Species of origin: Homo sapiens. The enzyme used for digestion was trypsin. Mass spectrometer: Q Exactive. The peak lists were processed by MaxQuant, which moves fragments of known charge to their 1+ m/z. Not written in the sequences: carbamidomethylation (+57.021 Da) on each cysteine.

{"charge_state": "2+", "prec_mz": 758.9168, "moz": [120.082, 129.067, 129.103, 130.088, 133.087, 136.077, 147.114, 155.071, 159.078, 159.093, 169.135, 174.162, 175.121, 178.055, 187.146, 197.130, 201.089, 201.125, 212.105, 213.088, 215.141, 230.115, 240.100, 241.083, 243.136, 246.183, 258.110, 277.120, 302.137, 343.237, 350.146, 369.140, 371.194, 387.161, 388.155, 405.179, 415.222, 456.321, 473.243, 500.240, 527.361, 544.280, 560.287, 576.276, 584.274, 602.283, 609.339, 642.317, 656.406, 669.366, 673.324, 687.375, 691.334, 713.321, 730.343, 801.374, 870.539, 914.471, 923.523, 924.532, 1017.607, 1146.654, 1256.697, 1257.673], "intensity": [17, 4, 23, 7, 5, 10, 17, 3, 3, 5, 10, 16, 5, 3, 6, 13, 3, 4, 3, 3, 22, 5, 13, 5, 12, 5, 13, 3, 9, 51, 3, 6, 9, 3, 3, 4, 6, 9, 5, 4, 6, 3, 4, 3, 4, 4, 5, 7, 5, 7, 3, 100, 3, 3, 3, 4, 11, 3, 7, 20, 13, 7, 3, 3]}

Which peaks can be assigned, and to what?
y1 +K at 147.11; y2 +V at 246.18; y3 +P at 343.24; y4 +L at 456.32; y5 +A at 527.36; y6 +E at 656.41; y8 +LT at 870.54; y9 +F at 1017.61; y10 +E at 1146.65; b2 +IE at 243.14; b3 +Q at 371.19; b4 +E at 500.24; y1-H2O at 129.10; y1-NH3 at 130.09; y11-H2O at 1256.70; y11-NH3 at 1257.67; a2 at 215.14; internal TEA at 302.14; internal QEF at 405.18; internal LTEA at 415.22; immonium F at 120.08

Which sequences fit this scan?
IEQEFLTEALPVK
ID confidence: high, 99%

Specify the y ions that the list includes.
y1, y2, y3, y4, y5, y6, y8, y9 and y10.